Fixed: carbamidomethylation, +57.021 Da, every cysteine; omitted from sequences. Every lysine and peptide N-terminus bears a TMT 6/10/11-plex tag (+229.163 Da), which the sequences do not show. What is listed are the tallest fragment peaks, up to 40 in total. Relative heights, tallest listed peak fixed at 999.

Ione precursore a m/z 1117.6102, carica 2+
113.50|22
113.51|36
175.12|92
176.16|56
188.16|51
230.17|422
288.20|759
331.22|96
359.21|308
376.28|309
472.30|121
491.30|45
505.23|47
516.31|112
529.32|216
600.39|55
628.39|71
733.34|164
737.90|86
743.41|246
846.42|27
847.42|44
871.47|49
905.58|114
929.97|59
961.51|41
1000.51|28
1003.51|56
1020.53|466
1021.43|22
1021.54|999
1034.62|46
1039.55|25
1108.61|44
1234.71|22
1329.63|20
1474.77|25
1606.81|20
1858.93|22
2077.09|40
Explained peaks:
- tag ion, 230.17
- a1+, 331.22
- b1+, 359.21
- y1+, 376.28
- b2+, 472.30
- y2+, 491.30
- b3+, 529.32
- a4+, 600.39
- b4+, 628.39
- y9-NH3++, 737.90
- b5+, 743.41
- b6+, 871.47
- y4+, 905.58
- b13++, 929.97
- b7+, 1000.51
- y5+, 1034.62
- precursor-H2O++, 1108.61
- y7+, 1234.71
- b10+, 1329.63
- y9-NH3+, 1474.77
- y10+, 1606.81
- b13+, 1858.93
Top candidate: ELGVDQEAEEGKDK [almost certain]
PTMs: only the fixed ones
Theoretical neutral mass: 2233.2046 Da
Precursor error: +0.5 ppm
Backbone bonds with an ion: 11 of 13
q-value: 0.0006

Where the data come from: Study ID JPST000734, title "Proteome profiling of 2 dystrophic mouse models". Sample source (organism): Mus musculus. Sample conditions: strain: C57BL/6 background; material: tibialis anterior muscle; health: mixed: healthy and Duchenne muscular dystrophy models; time: 16 weeks of age; multiplexed genotypes: wild type, mdx, mdx52 (3 mice each); fraction: IEF fraction 24. Proteins were subjected to digestion with trypsin. MS instrument: Q Exactive | fragmentation: HCD.